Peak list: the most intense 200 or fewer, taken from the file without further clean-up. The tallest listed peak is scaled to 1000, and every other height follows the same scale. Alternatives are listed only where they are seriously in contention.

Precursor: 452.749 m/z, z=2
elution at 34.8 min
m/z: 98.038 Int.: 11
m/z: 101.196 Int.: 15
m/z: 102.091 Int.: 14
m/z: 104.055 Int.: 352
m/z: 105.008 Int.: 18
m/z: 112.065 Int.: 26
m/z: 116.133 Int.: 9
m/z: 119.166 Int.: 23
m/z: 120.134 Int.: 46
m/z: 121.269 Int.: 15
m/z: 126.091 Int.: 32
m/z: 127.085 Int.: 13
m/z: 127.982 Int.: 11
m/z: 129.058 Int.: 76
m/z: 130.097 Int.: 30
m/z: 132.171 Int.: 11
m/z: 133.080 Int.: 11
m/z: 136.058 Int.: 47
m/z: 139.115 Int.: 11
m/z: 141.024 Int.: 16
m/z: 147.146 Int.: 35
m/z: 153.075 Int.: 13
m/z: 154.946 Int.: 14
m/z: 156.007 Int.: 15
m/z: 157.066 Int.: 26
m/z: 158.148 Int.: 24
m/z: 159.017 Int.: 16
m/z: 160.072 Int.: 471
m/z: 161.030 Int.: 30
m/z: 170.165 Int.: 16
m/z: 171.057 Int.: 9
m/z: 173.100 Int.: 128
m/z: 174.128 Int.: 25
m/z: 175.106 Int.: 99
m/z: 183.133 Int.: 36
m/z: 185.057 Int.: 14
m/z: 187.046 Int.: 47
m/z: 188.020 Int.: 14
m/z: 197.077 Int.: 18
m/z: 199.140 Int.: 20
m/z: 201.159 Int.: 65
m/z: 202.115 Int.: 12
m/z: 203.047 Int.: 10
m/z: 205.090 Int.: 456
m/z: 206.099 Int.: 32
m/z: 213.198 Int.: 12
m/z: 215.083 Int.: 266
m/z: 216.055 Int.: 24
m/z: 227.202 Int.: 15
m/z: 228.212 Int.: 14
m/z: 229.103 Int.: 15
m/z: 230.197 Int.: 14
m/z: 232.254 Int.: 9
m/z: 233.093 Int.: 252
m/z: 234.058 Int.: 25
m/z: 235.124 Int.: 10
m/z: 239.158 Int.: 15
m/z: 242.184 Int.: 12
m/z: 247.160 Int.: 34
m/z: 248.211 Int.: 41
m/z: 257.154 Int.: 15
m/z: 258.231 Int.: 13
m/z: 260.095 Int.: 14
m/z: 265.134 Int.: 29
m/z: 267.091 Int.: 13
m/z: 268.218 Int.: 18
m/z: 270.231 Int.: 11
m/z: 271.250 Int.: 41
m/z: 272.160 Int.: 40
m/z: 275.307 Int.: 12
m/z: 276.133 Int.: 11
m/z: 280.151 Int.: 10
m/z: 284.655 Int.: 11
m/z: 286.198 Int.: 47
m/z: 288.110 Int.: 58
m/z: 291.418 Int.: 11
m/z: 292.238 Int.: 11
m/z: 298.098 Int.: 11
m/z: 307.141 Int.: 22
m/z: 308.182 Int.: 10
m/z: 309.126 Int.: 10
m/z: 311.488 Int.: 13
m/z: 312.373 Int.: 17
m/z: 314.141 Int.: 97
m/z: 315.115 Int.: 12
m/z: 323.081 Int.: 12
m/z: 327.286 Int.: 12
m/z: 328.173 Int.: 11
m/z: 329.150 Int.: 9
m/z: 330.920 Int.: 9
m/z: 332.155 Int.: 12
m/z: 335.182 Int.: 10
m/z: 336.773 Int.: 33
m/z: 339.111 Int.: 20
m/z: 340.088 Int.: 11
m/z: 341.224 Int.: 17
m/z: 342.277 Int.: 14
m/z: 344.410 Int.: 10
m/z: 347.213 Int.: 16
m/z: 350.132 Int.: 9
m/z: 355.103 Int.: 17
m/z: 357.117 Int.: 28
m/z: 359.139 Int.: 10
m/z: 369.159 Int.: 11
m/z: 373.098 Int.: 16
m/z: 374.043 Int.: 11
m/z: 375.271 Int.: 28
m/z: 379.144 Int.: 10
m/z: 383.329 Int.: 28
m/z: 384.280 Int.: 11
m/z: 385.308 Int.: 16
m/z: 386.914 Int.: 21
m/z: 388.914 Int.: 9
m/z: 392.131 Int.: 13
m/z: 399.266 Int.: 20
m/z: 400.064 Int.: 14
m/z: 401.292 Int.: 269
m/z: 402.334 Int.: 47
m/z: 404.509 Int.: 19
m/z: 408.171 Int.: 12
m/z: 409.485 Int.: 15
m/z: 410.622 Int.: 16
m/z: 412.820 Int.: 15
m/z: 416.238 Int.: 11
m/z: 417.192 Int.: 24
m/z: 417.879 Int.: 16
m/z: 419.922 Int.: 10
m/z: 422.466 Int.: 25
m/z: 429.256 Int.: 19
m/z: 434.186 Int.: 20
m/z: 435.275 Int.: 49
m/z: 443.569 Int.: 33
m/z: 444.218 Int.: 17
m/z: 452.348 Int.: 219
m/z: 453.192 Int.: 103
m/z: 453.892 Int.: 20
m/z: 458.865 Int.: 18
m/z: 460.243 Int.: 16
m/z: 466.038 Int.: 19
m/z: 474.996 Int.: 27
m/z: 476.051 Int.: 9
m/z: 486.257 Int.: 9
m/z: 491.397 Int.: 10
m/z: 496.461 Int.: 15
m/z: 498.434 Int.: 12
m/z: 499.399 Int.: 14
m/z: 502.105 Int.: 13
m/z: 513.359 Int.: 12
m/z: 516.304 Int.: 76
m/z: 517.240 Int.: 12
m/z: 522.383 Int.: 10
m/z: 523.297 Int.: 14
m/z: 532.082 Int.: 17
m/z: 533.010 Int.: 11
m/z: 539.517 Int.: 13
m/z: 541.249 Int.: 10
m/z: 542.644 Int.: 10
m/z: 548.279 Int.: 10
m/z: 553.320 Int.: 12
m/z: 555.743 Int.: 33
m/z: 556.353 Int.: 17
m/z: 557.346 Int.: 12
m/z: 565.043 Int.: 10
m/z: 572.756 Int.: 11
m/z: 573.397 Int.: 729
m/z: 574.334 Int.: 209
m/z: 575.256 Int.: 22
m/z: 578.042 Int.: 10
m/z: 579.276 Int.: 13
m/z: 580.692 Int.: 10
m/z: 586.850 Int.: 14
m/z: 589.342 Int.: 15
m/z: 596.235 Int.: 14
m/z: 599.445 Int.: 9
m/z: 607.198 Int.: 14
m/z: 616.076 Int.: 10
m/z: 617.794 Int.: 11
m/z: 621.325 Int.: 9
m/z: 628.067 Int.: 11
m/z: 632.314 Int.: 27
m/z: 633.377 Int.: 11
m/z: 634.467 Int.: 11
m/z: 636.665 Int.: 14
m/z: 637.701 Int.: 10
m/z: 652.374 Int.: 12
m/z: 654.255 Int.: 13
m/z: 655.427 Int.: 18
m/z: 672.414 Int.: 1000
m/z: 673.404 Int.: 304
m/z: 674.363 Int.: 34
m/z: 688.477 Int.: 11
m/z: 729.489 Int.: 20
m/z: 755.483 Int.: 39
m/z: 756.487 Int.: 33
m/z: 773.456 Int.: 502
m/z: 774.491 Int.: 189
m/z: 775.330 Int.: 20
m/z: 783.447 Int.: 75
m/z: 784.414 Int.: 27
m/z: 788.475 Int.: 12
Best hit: MTVGDILR (95%)
Modifications: none
Chemical formula: C38H69N11O12S
Calculated monoisotopic mass: 903.4848 Da
Intensity explained: 31%
Measured neutral mass: 903.483 Da
Stretches of unproven order: I6-R8
Peak annotations:
M immonium 104.055
b2-H2O 215.083
b2 233.093
b3-H2O 314.141
b3 332.155
y3 401.292
y4 516.304
y6 672.414
y7 773.456

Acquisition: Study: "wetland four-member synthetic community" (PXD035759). Conditions of this sample: organism: Ruminiclostridium cellulolyticum + Desulfovibrio vulgaris + Methanospirillum hungatei + Methanosaeta concilii; strain: H10 + Hildenborough + JF-1 + GP6; material: cells (quad-culture cell pellet); medium: modified VM medium with 10 g/L cellulose. Proteins were subjected to digestion with trypsin. MS2 spectra: HCD, acquired on LTQ Orbitrap Elite.